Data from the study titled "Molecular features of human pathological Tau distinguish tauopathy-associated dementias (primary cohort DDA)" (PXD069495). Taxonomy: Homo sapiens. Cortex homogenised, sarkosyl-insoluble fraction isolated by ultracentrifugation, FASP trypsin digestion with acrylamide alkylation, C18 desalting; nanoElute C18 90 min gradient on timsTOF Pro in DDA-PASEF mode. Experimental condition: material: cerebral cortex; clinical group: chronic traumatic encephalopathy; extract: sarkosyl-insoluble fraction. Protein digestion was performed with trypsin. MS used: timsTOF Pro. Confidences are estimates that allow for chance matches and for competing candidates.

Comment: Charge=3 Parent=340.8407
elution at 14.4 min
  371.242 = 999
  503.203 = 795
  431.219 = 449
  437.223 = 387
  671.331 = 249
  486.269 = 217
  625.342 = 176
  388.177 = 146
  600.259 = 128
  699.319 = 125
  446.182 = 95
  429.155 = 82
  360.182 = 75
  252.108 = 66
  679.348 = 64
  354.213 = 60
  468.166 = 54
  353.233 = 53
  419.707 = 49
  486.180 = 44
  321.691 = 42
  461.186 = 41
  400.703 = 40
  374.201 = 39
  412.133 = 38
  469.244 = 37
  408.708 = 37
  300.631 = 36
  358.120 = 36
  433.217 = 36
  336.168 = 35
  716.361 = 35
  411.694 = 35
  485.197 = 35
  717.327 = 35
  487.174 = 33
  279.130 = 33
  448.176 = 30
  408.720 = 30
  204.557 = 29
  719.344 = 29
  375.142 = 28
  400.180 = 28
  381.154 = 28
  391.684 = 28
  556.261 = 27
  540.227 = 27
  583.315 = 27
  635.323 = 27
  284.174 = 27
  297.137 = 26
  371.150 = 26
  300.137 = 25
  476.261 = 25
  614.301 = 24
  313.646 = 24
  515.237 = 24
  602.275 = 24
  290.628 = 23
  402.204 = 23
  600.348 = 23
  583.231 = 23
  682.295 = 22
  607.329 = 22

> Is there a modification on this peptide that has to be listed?
Yes, this peptide has propionamide on C3.

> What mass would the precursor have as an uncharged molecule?
The m/z less the proton mass (1.00728), all multiplied by 3, is 1019.500 Da.

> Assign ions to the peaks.
y(3) +PVR (371.242), y(4) +D (486.269), y(5)++ +R (321.691), y(6)++ +C[Propionamide] (408.708), y(7)++ +G (437.223), y(3)-H2O (353.233), y(3)-NH3 (354.213), y(4)-NH3 (469.244), y(5)-NH3 (625.342), int GC[Propionamide]R (388.177), int C[Propionamide]RD (446.182), int GC[Propionamide]RD (503.203)

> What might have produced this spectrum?
FGC[Propionamide]RDPVR (99%)

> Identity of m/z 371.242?
Ion y(3) is the peak at m/z 371.242: the last 3 residues (PVR), charge 1+.

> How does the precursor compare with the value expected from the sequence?
The calculated value is m/z 340.8396, and the resulting error is +3.1 ppm.

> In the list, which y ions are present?
y3, y4, y5, y6 and y7.

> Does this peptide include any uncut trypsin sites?
missed=1; after R4.